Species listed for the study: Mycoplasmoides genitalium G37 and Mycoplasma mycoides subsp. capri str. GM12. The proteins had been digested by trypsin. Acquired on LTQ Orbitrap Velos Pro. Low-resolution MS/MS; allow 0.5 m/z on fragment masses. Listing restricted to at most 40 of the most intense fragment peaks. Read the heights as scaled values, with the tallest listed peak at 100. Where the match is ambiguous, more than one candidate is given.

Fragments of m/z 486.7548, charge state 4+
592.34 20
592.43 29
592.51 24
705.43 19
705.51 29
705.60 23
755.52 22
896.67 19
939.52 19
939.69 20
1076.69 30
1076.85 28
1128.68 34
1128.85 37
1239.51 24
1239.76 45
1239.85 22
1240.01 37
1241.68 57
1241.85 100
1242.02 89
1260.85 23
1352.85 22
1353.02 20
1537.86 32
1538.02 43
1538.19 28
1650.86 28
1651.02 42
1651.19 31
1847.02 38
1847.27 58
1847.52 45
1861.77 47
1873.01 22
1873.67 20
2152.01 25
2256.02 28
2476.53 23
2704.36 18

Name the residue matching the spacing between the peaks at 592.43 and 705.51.
It works out to 113.08, which fits leucine or isoleucine (L/I) (residue mass 113.08).

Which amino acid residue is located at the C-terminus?
K, lysine.

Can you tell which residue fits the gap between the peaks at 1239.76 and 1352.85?
gap=113.09; residue=leucine or isoleucine (L/I); residue mass=113.08

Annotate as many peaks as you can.
592.43 y5, 705.51 y6, 1076.69 y9, 1260.85 y11, 1847.27 y16, 755.52 b7, 939.69 b9, 1239.76 b11, 1352.85 b12, 1538.02 b14, 1651.02 b15

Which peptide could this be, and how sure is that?
- PDREGEAIAYHLANLFK | 95%

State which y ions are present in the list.
y5, y6, y9, y11 and y16.

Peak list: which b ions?
b7, b9, b11, b12, b14 and b15.

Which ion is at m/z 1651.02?
It is b15 at m/z 1651.02: the first 15 residues (PDREGEAIAYHLANL), charge 1+.